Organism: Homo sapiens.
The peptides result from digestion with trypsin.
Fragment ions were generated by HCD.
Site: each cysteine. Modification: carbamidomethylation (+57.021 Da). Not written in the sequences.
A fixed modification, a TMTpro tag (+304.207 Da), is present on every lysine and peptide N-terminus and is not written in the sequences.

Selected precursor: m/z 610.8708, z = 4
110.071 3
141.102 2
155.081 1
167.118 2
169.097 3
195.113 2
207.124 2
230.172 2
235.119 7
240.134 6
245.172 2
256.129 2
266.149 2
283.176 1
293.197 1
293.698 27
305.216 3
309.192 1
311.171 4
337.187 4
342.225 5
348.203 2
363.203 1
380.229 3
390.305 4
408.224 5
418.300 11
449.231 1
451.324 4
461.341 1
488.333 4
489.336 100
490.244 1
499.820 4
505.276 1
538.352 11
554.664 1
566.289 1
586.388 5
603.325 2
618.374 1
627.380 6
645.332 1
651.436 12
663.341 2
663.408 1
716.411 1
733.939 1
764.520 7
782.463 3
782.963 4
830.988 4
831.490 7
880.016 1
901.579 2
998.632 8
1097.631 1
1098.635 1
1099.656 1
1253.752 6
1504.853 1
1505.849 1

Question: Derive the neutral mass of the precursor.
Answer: (m/z − 1.00728) × 4 = 2439.454 Da.

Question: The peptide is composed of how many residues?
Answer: Residues: 19.

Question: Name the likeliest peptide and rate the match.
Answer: LAPPPPPAAAPGTPHLLSK
Estimated confidence: almost certain, 99%

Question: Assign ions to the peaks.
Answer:
- 451.324: y1
- 538.352: y2
- 651.436: y3
- 764.520: y4
- 901.579: y5
- 998.632: y6
- 499.820: y6++
- 1253.752: y9
- 627.380: y9++
- 733.939: y12++
- 782.463: y13++
- 830.988: y14++
- 418.300: b1
- 489.336: b2
- 586.388: b3
- 618.374: y9-H2O++
- 390.305: a1
- 461.341: a2
- 141.102: internal AP-CO
- 155.081: internal PG
- 167.118: internal PP-CO
- 169.097: internal AP
- 195.113: internal PP
- 207.124: internal PH-CO
- 235.119: internal PH
- 240.134: internal PAA
- 256.129: internal PGT
- 266.149: internal APP
- 311.171: internal PAAA
- 337.187: internal PPAA
- 348.203: internal PHL
- 363.203: internal APPP
- 408.224: internal PPAAA
- 490.244: internal PGTPH
- 505.276: internal PPPAAA
- 603.325: internal PGTPHL
- 110.071: imm H
- 305.216: cleaved tag
- 782.963: y13++ isotope
- 831.490: y14++ isotope

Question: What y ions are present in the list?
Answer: y1, y2, y3, y4, y5, y6, y9, y12, y13 and y14.

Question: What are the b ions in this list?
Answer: b1, b2 and b3.

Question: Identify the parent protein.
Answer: Probable fibrosin-1 (FBRS, Q9HAH7), residues 409 to 427.